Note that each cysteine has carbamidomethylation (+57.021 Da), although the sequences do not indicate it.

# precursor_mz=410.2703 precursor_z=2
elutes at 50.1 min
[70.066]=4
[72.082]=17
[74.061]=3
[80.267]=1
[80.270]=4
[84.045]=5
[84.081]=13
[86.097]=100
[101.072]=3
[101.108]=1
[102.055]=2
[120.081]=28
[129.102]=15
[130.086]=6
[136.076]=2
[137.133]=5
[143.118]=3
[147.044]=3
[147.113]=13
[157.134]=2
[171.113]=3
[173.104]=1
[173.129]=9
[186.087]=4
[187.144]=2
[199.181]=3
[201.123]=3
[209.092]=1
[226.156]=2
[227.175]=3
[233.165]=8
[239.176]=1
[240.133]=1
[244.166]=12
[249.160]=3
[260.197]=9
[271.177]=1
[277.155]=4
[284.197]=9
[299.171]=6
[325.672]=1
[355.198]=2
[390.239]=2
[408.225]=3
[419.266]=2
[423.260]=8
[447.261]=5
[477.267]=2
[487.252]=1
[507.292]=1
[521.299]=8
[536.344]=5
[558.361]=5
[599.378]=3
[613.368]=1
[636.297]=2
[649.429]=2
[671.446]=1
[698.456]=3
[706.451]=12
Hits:
1. IGIIYLK: firm, 99%
Modified residues: none
Formula: C41H70N8O9
Share of listed intensity explained: 57%
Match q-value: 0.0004
Order taken from the database: none
Matched peaks:
[70.066]=4 unassigned
[72.082]=17 unassigned
[74.061]=3 unassigned
[80.267]=1 unassigned
[80.270]=4 unassigned
[84.045]=5 unassigned
[84.081]=13 K-17 immonium
[86.097]=100 L/I immonium
[101.072]=3 unassigned
[101.108]=1 K immonium
[102.055]=2 unassigned
[120.081]=28 unassigned
[129.102]=15 y1-18
[130.086]=6 y1-17
[136.076]=2 Y immonium
[137.133]=5 unassigned
[143.118]=3 a2
[147.044]=3 unassigned
[147.113]=13 y1
[157.134]=2 unassigned
[171.113]=3 b2
[173.104]=1 unassigned
[173.129]=9 unassigned
[186.087]=4 unassigned
[187.144]=2 unassigned
[199.181]=3 int II-28
[201.123]=3 unassigned
[209.092]=1 unassigned
[226.156]=2 unassigned
[227.175]=3 int II
[233.165]=8 unassigned
[239.176]=1 unassigned
[240.133]=1 unassigned
[244.166]=12 unassigned
[249.160]=3 int IY-28
[260.197]=9 y2
[271.177]=1 unassigned
[277.155]=4 int IY
[284.197]=9 b3
[299.171]=6 unassigned
[325.672]=1 unassigned
[355.198]=2 unassigned
[390.239]=2 int IIY
[408.225]=3 unassigned
[419.266]=2 unassigned
[423.260]=8 y3
[447.261]=5 int GIIY
[477.267]=2 unassigned
[487.252]=1 unassigned
[507.292]=1 unassigned
[521.299]=8 unassigned
[536.344]=5 y4
[558.361]=5 unassigned
[599.378]=3 unassigned
[613.368]=1 unassigned
[636.297]=2 unassigned
[649.429]=2 y5
[671.446]=1 unassigned
[698.456]=3 unassigned
[706.451]=12 y6

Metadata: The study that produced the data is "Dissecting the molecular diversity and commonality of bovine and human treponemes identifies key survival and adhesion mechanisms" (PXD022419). The sample: organism: Treponema phagedenis; material: cell pellet. The proteins were cleaved with trypsin. Source instrument: Q Exactive.